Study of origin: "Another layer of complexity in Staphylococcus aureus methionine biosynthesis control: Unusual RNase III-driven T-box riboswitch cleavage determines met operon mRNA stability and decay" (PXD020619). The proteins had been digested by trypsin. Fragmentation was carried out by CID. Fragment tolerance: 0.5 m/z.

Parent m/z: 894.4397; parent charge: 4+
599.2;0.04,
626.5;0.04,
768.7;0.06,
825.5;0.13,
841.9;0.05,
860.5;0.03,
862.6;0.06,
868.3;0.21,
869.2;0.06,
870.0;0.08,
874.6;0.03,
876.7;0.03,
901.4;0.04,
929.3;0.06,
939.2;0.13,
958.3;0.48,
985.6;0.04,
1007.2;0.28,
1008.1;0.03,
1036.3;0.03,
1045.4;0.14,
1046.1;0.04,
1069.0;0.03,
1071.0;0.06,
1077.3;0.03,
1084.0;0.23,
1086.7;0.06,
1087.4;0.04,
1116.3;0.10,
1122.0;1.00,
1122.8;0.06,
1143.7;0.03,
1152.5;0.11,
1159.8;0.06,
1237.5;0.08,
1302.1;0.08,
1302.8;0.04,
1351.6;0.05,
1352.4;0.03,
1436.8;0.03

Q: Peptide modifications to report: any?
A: Yes, the peptide carries a heavy SILAC label on R31 and a heavy SILAC label on K32.

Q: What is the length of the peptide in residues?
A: It has 32 residues.

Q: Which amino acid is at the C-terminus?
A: Lysine, i.e. K.

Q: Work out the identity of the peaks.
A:
- 626.5: y5
- 985.6: y17^2
- 1036.3: y18^2 +T
- 1086.7: y19^2 +T
- 1152.5: y20^2 +M
- 1302.1: y23^2 +EGL
- 868.3: y23^3
- 1351.6: y24^2 +V
- 939.2: y25^3 +L
- 958.3: y26^3 +G
- 1007.2: y27^3 +F
- 1122.0: y30^3 +NDD
- 874.6: b8
- 1159.8: b11 +VEG
- 1045.4: y28^3 or b19^2

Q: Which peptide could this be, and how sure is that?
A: VLNDDFGLVEGLMTTIHAYTGDQNTQDAPHR[+10.0083]K[+8.0142] (confidence 99%)

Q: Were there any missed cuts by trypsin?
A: None present.

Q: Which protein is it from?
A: Glyceraldehyde-3-phosphate dehydrogenase (gapA, P0A038), residues 162 to 193 (shared; other genes: 10).